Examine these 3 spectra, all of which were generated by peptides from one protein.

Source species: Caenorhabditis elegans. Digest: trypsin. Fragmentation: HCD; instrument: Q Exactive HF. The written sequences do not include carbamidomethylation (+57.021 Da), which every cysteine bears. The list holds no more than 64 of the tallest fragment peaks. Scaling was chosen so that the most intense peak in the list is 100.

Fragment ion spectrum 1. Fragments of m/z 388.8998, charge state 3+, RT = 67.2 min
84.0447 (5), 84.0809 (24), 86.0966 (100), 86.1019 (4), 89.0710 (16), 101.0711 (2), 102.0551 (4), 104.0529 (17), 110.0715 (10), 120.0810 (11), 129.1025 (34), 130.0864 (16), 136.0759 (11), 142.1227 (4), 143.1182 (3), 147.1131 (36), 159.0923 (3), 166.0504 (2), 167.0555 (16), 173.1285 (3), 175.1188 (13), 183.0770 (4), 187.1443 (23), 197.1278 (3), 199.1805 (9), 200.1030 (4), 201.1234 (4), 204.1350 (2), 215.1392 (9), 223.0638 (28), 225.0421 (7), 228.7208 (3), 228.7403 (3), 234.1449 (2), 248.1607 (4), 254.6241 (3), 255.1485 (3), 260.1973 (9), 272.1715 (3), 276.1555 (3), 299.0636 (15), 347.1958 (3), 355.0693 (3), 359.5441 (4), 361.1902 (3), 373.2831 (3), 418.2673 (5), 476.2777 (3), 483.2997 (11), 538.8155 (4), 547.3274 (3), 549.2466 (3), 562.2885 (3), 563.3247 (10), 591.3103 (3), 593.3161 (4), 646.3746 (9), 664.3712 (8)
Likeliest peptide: AQADRIHILK [0.99]
Ions assigned:
84.0447 5 imm(Q-NH3)
84.0809 24 imm(K-NH3)
86.0966 100 imm(L/I)
86.1019 4 n/a
89.0710 16 n/a
101.0711 2 imm(Q)
102.0551 4 n/a
104.0529 17 n/a
110.0715 10 imm(H)
120.0810 11 n/a
129.1025 34 y(1)-H2O+
130.0864 16 y(1)-NH3+
136.0759 11 n/a
142.1227 4 n/a
143.1182 3 n/a
147.1131 36 y(1)+
159.0923 3 n/a
166.0504 2 n/a
167.0555 16 n/a
173.1285 3 n/a
175.1188 13 n/a
183.0770 4 b(2)-NH3+
187.1443 23 y(3)++
197.1278 3 n/a
199.1805 9 n/a
200.1030 4 b(2)+
201.1234 4 n/a
204.1350 2 n/a
215.1392 9 n/a
223.0638 28 n/a
225.0421 7 n/a
228.7208 3 n/a
228.7403 3 n/a
234.1449 2 n/a
248.1607 4 n/a
254.6241 3 n/a
255.1485 3 n/a
260.1973 9 y(2)+
272.1715 3 n/a
276.1555 3 n/a
299.0636 15 n/a
347.1958 3 n/a
355.0693 3 n/a
359.5441 4 n/a
361.1902 3 n/a
373.2831 3 y(3)+
418.2673 5 n/a
476.2777 3 n/a
483.2997 11 y(8)++
538.8155 4 y(9)-NH3++
547.3274 3 y(9)++
549.2466 3 n/a
562.2885 3 n/a
563.3247 10 n/a
591.3103 3 n/a
593.3161 4 n/a
646.3746 9 n/a
664.3712 8 n/a

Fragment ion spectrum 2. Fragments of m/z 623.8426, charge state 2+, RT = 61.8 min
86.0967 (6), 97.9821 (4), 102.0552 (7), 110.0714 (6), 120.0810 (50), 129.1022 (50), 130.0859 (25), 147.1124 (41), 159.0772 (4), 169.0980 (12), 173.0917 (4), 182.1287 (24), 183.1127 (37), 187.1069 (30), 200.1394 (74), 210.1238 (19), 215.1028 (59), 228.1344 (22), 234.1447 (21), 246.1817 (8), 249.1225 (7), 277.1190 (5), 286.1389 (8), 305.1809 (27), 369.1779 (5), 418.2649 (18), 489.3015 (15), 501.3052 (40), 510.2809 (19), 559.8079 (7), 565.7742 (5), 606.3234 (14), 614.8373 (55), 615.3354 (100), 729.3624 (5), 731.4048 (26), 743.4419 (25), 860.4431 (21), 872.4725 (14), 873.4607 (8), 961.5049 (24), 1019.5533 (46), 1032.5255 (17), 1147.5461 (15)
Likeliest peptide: QVFEKNPGTVK [0.99]
Ions assigned:
86.0967 6 n/a
97.9821 4 n/a
102.0552 7 imm(E)
110.0714 6 n/a
120.0810 50 imm(F)
129.1022 50 y(1)-H2O+
130.0859 25 y(1)-NH3+
147.1124 41 y(1)+
159.0772 4 internal GT
169.0980 12 n/a
173.0917 4 n/a
182.1287 24 n/a
183.1127 37 n/a
187.1069 30 n/a
200.1394 74 a(2)+
210.1238 19 b(2)-H2O+
215.1028 59 n/a
228.1344 22 b(2)+
234.1447 21 n/a
246.1817 8 y(2)+
249.1225 7 internal FE-CO
277.1190 5 internal FE
286.1389 8 n/a
305.1809 27 n/a
369.1779 5 n/a
418.2649 18 n/a
489.3015 15 n/a
501.3052 40 y(5)+
510.2809 19 y(9)++
559.8079 7 y(10)++
565.7742 5 n/a
606.3234 14 n/a
614.8373 55 parent-H2O++
615.3354 100 n/a
729.3624 5 b(6)-NH3+
731.4048 26 n/a
743.4419 25 y(7)+
860.4431 21 n/a
872.4725 14 y(8)+
873.4607 8 n/a
961.5049 24 n/a
1019.5533 46 y(9)+
1032.5255 17 n/a
1147.5461 15 n/a
Likely interfering peptide: VDATENQALASK, charge 2, m/z 623.82; its peaks: b(2)+ 215.10, y(2)+ 234.14, b(3)+ 286.14, y(3)+ 305.18, y(4)+ 418.26, y(5)+ 489.30, y(7)+ 731.40, y(8)+ 860.44

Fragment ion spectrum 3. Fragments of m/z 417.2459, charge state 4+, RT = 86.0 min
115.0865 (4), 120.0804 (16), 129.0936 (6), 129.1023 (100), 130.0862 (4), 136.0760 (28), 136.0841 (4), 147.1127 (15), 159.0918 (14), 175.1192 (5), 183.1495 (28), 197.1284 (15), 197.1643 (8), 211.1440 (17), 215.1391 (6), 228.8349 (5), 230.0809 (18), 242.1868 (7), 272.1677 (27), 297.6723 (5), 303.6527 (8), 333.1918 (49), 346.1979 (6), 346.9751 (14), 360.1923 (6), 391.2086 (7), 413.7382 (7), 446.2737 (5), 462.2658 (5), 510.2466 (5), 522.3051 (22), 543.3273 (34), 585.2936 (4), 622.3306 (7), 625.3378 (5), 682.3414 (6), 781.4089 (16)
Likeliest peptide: KIPTEKEPVTPIWK [0.99]
Ions assigned:
115.0865 4 n/a
120.0804 16 n/a
129.0936 6 n/a
129.1023 100 y(1)-H2O+
130.0862 4 y(1)-NH3+
136.0760 28 n/a
136.0841 4 n/a
147.1127 15 y(1)+
159.0918 14 imm(W)
175.1192 5 n/a
183.1495 28 n/a
197.1284 15 n/a
197.1643 8 n/a
211.1440 17 n/a
215.1391 6 n/a
228.8349 5 n/a
230.0809 18 n/a
242.1868 7 b(2)+
272.1677 27 y(4)++
297.6723 5 n/a
303.6527 8 n/a
333.1918 49 y(2)+
346.1979 6 n/a
346.9751 14 n/a
360.1923 6 n/a
391.2086 7 n/a
413.7382 7 b(7)++
446.2737 5 y(3)+
462.2658 5 b(8)++
510.2466 5 n/a
522.3051 22 n/a
543.3273 34 y(4)+
585.2936 4 n/a
622.3306 7 n/a
625.3378 5 n/a
682.3414 6 internal PTEKEP
781.4089 16 n/a

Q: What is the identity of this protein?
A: Large ribosomal subunit protein eL20 (rpl-18A, O44480).

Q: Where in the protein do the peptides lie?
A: KIPTEKEPVTPIWK (19-32), QVFEKNPGTVK (69-79), AQADRIHILK (122-131).

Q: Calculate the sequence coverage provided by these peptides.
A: Out of 180 residues, 35; that is 19%.